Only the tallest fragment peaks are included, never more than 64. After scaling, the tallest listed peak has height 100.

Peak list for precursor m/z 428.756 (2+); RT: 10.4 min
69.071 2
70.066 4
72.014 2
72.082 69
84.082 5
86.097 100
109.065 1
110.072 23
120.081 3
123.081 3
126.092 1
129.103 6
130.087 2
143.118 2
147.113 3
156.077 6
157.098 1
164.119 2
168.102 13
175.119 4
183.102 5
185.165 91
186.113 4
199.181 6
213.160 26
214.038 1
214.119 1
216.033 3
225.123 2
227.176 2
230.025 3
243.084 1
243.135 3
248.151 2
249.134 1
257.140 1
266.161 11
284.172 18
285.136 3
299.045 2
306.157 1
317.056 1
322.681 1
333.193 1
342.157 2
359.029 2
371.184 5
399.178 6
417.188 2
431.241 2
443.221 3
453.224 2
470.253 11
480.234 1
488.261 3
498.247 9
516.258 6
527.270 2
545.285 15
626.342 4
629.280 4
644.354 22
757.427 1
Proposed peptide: VIVGGFHK
Probability: 0.99
Mods: none
Chemical formula: C41H65N11O9
Calculated monoisotopic mass: 855.4967 Da
Explained intensity: 78%
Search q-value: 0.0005
From protein: RND efflux system, membrane fusion protein (NITMOv2_0024, A0A0K2G6A9)
Neutral mass: 855.497 Da
Stretches of unproven order: V1-I2
Annotated peaks:
69.071 2 unassigned
70.066 4 unassigned
72.014 2 unassigned
72.082 69 imm(V)
84.082 5 imm(K-NH3)
86.097 100 imm(L/I)
109.065 1 unassigned
110.072 23 imm(H)
120.081 3 imm(F)
123.081 3 unassigned
126.092 1 unassigned
129.103 6 y1-H2O
130.087 2 y1-NH3
143.118 2 unassigned
147.113 3 y1
156.077 6 unassigned
157.098 1 internal VG
164.119 2 unassigned
168.102 13 unassigned
175.119 4 unassigned
183.102 5 unassigned
185.165 91 a2
186.113 4 unassigned
199.181 6 unassigned
213.160 26 b2
214.038 1 unassigned
214.119 1 internal VGG
216.033 3 unassigned
225.123 2 unassigned
227.176 2 unassigned
230.025 3 unassigned
243.084 1 unassigned
243.135 3 unassigned
248.151 2 unassigned
249.134 1 unassigned
257.140 1 internal FH-CO
266.161 11 y2-H2O
284.172 18 y2
285.136 3 internal FH
299.045 2 unassigned
306.157 1 unassigned
317.056 1 unassigned
322.681 1 y6 2+
333.193 1 unassigned
342.157 2 internal GFH
359.029 2 unassigned
371.184 5 unassigned
399.178 6 internal GGFH
417.188 2 unassigned
431.241 2 y3
443.221 3 unassigned
453.224 2 unassigned
470.253 11 y4-H2O
480.234 1 unassigned
488.261 3 y4
498.247 9 unassigned
516.258 6 unassigned
527.270 2 unassigned
545.285 15 y5
626.342 4 unassigned
629.280 4 unassigned
644.354 22 y6
757.427 1 unassigned

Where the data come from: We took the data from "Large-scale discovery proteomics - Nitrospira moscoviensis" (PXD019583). Sample origin: Nitrospira moscoviensis. Cleavage enzyme: trypsin. Measured on Q Exactive.